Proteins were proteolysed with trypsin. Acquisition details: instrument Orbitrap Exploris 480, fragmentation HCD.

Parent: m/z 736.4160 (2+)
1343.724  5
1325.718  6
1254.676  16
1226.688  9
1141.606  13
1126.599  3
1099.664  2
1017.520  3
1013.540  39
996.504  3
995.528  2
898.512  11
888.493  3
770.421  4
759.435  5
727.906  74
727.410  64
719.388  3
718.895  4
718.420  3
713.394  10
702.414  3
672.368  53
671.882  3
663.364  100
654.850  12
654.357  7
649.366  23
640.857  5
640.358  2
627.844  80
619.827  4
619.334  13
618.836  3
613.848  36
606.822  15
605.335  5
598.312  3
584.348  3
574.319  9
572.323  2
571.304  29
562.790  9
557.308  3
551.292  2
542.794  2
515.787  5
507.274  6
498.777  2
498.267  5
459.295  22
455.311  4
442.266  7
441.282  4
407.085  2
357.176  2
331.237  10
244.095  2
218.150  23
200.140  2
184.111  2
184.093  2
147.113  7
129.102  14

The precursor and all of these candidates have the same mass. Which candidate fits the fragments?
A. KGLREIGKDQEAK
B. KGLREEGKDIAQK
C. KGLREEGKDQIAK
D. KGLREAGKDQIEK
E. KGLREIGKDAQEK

(C)

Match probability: 0.99
Labelled peaks: y1 147.113, y2 218.150, y3 331.237, y4 459.295, y5 574.319, y6 702.414, y7 759.435, y8 888.493, y9 1017.520, y12 1343.724, y12²⁺ 672.368, b4 455.311, b5 584.348, b6 713.394, b7 770.421, b8 898.512, b9 1013.540, b9²⁺ 507.274, b10 1141.606, b10²⁺ 571.304, b11 1254.676, b11²⁺ 627.844, b12 1325.718, b12²⁺ 663.364, y1-H2O 129.102, y2-H2O 200.140, y4-H2O 441.282, y4-NH3 442.266, b9-H2O 995.528, b9-NH3 996.504, b9-H2O²⁺ 498.267, b10-NH3²⁺ 562.790, b11-H2O²⁺ 618.836, b11-NH3²⁺ 619.334, b12-H2O²⁺ 654.357, b12-NH3²⁺ 654.850, a11 1226.688, prec-H2O²⁺ 727.410, prec-NH3²⁺ 727.906, internal-DQ 244.095, internal-DQI 357.176